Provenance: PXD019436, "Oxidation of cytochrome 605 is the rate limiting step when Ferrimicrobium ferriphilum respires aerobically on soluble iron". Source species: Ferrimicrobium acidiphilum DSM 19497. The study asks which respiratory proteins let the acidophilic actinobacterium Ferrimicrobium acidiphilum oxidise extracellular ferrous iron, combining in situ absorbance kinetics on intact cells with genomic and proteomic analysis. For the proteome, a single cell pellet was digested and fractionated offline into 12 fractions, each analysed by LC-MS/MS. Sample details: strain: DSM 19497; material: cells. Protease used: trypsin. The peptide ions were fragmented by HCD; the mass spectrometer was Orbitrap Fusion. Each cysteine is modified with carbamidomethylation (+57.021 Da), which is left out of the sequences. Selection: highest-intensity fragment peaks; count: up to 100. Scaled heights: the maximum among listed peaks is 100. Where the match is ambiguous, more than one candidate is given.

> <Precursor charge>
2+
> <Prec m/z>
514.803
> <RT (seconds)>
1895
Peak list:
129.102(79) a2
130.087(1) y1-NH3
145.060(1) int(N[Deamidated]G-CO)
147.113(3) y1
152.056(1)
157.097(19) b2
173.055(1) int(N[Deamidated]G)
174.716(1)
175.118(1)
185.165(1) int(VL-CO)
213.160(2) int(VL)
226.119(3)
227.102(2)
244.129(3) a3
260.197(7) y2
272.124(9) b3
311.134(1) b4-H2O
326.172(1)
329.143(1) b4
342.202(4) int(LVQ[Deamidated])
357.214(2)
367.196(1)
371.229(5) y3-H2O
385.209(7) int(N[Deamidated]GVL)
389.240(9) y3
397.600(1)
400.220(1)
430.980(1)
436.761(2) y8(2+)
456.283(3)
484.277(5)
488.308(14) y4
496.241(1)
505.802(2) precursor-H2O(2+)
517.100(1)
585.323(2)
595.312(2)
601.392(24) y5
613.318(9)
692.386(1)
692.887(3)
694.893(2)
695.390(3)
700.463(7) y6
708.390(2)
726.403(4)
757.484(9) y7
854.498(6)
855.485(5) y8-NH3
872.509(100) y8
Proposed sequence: GVN[Deamidated]GVLVQ[Deamidated]LK
ID confidence: confident
Elemental formula: C46H81N11O15
Monoisotopic mass: 1027.5914 Da
Cleavages seen: 8 of 9
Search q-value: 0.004
From protein: Elongation factor Ts (tsf, A0A0D8FVW0)
Location: 154-163
Precursor neutral mass: 1027.591 Da